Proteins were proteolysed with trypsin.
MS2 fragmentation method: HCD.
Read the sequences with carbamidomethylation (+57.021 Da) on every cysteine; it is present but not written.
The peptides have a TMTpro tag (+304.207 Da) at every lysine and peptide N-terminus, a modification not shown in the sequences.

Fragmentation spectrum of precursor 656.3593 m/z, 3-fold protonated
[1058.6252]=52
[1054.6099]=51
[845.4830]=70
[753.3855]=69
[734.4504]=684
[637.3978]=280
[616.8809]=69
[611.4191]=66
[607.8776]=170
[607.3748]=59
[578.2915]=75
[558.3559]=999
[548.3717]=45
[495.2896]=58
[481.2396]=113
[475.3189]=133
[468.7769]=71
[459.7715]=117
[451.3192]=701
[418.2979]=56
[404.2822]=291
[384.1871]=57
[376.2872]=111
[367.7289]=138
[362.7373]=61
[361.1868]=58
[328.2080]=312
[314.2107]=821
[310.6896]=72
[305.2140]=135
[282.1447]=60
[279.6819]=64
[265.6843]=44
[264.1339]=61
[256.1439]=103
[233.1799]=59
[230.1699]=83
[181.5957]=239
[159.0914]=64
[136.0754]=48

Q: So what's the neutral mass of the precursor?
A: Multiplying (m/z − 1.00728) by 3 gives a neutral mass of 1966.056 Da.

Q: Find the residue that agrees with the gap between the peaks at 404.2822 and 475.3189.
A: The separation is 71.0367, consistent with alanine (A) at residue mass 71.0371.

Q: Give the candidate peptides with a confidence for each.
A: VAT[+79.9663]PPPSAQPWK (confidence 99%)

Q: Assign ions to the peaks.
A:
m/z 159.0914: imm W
m/z 264.1339: internal PPS-H2O
m/z 282.1447: internal PPS
m/z 305.2140: intact tag
m/z 310.6896: y2-NH3(2+)
m/z 367.7289: y3(2+)
m/z 376.2872: a1
m/z 384.1871: internal PSAQ
m/z 404.2822: b1
m/z 451.3192: y1
m/z 475.3189: b2
m/z 481.2396: internal PPSAQ
m/z 558.3559: b3-H3PO4
m/z 578.2915: internal PPPSAQ
m/z 637.3978: y2
m/z 734.4504: y3
m/z 753.3855: b4
m/z 845.4830: y4-NH3

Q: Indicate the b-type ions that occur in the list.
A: b1, b2 and b4.